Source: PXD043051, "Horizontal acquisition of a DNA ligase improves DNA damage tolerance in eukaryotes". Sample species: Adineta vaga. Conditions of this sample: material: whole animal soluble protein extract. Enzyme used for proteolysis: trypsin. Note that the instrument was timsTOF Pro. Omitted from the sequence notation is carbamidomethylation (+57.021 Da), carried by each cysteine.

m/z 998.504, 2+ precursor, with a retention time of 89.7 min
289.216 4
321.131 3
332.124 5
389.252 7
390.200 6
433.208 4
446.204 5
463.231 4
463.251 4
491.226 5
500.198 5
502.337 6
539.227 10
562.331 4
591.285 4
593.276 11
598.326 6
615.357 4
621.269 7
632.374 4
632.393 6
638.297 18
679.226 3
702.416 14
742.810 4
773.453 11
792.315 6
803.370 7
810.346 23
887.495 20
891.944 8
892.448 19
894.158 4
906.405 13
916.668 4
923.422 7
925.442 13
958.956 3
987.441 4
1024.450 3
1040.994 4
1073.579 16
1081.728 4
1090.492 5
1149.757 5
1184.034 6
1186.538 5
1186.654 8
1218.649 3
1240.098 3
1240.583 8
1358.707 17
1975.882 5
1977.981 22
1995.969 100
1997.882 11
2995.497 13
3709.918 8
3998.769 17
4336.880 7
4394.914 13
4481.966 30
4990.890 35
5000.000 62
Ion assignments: y3 = 389.252, y4 = 502.337, y6 = 702.416, y7 = 773.453, y8 = 887.495, y9 = 1073.579, b8 = 923.422, b8-NH3 = 906.405
Peptide candidates:
1. INYNFGDVWNAAEITIR | probable
Modifications: none; Chemical formula: C91H134N24O27; Calculated monoisotopic mass: 1994.9850 Da; Matched intensity: 13%; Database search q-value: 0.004; Neutral mass: 1994.993 Da